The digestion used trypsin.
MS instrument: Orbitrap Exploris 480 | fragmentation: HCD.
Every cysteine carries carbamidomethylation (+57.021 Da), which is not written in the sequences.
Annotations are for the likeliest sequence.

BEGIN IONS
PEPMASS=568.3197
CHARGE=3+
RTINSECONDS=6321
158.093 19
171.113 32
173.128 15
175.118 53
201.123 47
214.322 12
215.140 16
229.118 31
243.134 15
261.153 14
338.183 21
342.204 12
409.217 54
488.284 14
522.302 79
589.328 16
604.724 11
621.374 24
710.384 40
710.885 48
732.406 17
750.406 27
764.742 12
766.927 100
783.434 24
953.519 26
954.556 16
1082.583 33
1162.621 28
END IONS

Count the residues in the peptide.
Residues: 15.

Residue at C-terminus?
R, that is, arginine.

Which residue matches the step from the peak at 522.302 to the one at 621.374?
The residue mass of valine (V) is 99.068, which matches the gap of 99.072.

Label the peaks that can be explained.
175.118 y1 +R, 338.183 y2 +Y, 409.217 y3 +A, 522.302 y4 +L, 621.374 y5 +V, 750.406 y6 +E, 1162.621 y10, 710.384 y12^2 +TR, 766.927 y13^2 +L, 171.113 b2 +GL, 1082.583 b10, 158.093 y1-17, 732.406 y6-18, 173.128 int SL-28, 201.123 int SL, 215.140 int LT, 229.118 int LD, 342.204 int EVL, 710.885 y12^2 M+1

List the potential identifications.
GLLTRPSLDEVLAYR [99%]